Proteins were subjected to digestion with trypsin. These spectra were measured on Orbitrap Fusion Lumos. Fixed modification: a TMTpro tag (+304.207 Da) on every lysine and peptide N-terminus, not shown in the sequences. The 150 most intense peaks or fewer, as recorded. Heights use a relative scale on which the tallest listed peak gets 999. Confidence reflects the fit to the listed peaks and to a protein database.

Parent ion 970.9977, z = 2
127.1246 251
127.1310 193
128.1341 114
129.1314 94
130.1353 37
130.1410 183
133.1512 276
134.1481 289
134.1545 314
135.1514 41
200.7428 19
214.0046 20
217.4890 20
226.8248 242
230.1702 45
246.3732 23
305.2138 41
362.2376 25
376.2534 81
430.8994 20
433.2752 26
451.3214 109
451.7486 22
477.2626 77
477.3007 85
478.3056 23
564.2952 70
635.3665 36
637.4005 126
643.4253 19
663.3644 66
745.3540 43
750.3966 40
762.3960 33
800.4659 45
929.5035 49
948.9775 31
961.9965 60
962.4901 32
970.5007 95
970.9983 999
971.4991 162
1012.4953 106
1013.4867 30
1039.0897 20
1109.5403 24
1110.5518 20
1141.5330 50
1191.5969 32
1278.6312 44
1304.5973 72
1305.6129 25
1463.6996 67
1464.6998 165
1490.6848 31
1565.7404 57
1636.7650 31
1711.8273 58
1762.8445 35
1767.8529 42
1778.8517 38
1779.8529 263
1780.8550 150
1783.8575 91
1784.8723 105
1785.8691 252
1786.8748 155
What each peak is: y1 at 451.3214 | y2 at 637.4005 | y3 at 800.4659 | y4 at 929.5035 | y6 at 1191.5969 | y7 at 1278.6312 | b1 at 362.2376 | b2 at 477.2626 | b3 at 564.2952 | b4 at 663.3644 | b5 at 750.3966 | b7 at 1012.4953 | b8 at 1141.5330 | b9 at 1304.5973 | b10 at 1490.6848 | a4 at 635.3665 | prec-H2O++ at 961.9965 | prec++ at 970.9983 | tag ion at 305.2138 | reporter ion at 127.1246 | reporter ion at 127.1310 | reporter ion at 128.1341 | reporter ion at 129.1314 | reporter ion at 130.1353 | reporter ion at 130.1410 | reporter ion at 133.1512 | reporter ion at 134.1481 | reporter ion at 134.1545 | reporter ion at 135.1514 | prec-H2O++ isotope at 962.4901 | prec++ isotope at 971.4991
Ranked matches:
#1 GDSVSFDEYWK (0.99)
Modified residues: only the fixed ones | Calculated monoisotopic mass: 1939.9813 Da | Share of listed intensity explained: 62% | Cleavages seen: 9 of 10 | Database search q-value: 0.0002 | Neutral mass: 1939.981 Da